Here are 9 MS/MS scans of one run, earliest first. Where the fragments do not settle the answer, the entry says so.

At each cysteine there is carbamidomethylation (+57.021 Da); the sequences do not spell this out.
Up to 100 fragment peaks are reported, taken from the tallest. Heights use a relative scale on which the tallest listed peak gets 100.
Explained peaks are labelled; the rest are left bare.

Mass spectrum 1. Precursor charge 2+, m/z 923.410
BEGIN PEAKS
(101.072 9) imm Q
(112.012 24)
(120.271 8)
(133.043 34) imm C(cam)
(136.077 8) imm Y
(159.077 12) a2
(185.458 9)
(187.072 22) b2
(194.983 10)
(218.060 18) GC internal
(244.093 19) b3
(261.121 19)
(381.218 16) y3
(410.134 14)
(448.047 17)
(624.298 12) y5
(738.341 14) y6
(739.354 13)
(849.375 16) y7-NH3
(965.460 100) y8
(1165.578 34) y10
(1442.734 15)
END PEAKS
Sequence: DAGCNYTVVQNNESFK
Estimated confidence: 0.90
PTMs: only the fixed ones
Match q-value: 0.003

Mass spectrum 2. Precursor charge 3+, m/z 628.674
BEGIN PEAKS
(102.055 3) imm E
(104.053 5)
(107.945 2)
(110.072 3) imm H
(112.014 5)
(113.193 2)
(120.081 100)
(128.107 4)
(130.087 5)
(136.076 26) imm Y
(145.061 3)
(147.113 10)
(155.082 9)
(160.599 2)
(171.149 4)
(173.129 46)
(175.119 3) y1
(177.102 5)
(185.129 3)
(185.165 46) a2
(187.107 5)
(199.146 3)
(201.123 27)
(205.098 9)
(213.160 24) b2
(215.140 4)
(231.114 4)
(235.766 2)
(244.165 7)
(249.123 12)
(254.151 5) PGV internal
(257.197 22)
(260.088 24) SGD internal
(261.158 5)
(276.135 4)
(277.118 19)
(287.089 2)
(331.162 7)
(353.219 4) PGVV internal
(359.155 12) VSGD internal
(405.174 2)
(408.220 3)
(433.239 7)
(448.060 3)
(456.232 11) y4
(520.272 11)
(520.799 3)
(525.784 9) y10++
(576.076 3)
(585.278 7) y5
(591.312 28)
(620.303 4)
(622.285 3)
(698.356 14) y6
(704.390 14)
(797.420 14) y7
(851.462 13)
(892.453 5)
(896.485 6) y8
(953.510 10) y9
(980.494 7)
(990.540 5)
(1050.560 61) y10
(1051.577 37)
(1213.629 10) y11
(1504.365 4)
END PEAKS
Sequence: IVVSGDVYPGVVLESHGR at M+1
Estimated confidence: 0.99
PTMs: none
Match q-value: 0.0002

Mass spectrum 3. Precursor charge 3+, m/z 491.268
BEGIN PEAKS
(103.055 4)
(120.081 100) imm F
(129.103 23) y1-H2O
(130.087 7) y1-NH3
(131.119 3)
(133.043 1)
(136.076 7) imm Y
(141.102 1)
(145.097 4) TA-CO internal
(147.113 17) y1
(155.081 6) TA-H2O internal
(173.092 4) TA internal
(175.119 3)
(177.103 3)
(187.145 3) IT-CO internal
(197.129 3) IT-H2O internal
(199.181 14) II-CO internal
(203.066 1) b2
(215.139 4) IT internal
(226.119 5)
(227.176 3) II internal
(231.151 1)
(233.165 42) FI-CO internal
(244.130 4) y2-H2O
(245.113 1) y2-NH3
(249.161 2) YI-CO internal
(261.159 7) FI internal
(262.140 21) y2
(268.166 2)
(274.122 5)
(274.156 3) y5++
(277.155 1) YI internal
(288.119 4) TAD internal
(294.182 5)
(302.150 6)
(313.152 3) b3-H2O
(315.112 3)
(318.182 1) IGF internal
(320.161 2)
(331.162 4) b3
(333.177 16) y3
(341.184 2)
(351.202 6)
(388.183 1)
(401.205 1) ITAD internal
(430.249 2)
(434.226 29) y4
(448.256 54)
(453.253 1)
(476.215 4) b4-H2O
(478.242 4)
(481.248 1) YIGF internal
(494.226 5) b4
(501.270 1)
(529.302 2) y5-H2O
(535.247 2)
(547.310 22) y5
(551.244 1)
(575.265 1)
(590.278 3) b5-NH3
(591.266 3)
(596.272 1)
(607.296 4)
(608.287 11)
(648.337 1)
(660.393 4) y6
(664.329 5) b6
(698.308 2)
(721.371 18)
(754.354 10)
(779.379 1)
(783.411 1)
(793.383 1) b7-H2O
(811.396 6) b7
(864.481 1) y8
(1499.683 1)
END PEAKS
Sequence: SDKYIGFIITADK at M+1
Estimated confidence: 0.99
PTMs: none
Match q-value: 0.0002

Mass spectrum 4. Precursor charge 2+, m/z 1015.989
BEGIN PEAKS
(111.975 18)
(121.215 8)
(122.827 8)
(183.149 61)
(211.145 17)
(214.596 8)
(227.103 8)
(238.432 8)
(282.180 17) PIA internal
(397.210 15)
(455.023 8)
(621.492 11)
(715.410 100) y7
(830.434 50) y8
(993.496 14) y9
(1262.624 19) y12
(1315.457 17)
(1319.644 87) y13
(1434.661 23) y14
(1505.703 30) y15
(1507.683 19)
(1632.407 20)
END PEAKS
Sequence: EGEPIADGPATYN(deam)GELALGR
Estimated confidence: 0.90
PTMs: deamidation on N13
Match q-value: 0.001

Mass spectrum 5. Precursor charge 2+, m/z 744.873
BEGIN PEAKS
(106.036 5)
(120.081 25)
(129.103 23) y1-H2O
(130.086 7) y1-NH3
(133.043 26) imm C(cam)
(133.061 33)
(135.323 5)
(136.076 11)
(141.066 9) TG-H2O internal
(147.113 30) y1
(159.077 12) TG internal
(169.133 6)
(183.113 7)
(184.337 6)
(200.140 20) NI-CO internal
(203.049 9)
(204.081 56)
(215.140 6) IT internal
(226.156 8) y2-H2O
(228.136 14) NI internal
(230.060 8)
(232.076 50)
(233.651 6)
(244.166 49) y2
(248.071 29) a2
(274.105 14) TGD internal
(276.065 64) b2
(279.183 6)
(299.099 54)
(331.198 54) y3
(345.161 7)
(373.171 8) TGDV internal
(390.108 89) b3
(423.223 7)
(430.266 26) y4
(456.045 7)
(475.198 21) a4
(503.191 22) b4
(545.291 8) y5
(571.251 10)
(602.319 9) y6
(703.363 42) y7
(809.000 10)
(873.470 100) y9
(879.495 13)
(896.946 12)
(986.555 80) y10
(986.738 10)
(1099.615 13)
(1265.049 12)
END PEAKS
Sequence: N(deam)CNIIGITGDVSPK
Estimated confidence: 0.99
PTMs: deamidation on N1
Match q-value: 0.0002

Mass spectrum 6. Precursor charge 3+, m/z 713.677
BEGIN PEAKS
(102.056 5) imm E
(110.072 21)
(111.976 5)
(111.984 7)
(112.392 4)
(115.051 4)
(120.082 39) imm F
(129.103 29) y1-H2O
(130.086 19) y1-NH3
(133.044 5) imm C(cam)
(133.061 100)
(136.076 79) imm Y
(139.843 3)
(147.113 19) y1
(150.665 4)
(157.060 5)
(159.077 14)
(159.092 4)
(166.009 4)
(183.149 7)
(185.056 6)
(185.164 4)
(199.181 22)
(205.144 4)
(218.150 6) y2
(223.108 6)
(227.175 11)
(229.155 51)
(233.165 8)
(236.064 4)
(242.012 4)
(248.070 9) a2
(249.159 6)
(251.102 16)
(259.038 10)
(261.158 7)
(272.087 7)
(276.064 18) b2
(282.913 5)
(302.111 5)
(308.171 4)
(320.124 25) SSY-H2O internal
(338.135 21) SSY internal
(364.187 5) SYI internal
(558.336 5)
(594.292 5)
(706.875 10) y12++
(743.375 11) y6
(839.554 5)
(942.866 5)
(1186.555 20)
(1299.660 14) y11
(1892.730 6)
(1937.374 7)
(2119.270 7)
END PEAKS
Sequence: DCSSYILIAEDKYNFTAK at M+1
Estimated confidence: 0.90
PTMs: only the fixed ones
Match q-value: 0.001

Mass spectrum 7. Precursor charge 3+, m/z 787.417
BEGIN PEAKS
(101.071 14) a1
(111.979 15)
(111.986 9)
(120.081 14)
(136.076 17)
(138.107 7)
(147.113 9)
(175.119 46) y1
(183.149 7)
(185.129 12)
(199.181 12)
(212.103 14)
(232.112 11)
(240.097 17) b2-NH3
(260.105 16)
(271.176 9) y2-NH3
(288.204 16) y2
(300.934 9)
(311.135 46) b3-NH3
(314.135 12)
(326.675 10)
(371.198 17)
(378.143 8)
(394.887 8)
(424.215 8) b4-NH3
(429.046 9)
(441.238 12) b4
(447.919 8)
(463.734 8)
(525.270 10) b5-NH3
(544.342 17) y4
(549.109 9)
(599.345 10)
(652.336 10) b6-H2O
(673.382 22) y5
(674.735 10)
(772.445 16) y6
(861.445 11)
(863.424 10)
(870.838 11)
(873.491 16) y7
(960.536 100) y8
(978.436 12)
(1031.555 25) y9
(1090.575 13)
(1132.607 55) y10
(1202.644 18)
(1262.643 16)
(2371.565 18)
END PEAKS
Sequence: QQALTQAASVTETASTVEE(me)IIR
Estimated confidence: 0.40

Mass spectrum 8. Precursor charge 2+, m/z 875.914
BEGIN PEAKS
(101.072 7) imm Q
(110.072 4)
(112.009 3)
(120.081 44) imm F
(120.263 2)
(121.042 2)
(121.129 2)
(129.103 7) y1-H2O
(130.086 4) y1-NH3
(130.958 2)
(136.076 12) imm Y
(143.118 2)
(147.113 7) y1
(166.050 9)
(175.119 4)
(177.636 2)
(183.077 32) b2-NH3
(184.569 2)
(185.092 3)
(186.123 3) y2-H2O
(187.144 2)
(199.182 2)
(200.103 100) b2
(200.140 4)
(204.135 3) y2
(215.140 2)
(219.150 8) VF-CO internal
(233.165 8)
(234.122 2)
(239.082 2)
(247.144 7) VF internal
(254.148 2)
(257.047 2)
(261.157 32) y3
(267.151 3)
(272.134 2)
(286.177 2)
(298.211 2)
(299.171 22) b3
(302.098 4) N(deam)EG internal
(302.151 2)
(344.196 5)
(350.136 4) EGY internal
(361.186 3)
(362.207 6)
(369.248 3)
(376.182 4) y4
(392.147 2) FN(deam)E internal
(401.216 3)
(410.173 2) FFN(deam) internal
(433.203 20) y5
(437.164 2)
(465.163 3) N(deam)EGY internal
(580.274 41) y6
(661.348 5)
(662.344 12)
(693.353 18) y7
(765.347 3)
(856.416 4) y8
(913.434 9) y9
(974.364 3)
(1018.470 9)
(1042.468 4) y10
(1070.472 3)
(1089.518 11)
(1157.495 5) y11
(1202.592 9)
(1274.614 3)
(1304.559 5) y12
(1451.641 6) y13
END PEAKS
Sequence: AQVFFN(deam)EGYIFGDGGK at M+1
Estimated confidence: 0.90
PTMs: deamidation on N6

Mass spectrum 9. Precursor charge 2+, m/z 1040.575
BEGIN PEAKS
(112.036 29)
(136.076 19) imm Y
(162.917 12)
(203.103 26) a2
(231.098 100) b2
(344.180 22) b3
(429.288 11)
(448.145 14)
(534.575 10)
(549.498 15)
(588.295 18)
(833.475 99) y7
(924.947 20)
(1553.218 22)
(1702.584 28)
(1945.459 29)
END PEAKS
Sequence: TEIAYGGLIQSLPLTEFVK at M+1
Estimated confidence: 0.60

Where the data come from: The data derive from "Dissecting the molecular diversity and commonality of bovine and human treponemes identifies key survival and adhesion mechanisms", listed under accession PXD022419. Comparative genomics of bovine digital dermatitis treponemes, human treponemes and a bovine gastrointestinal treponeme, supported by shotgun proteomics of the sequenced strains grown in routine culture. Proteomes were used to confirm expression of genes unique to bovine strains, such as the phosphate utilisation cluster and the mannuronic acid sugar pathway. Digestion: trypsin. The data come from Q Exactive.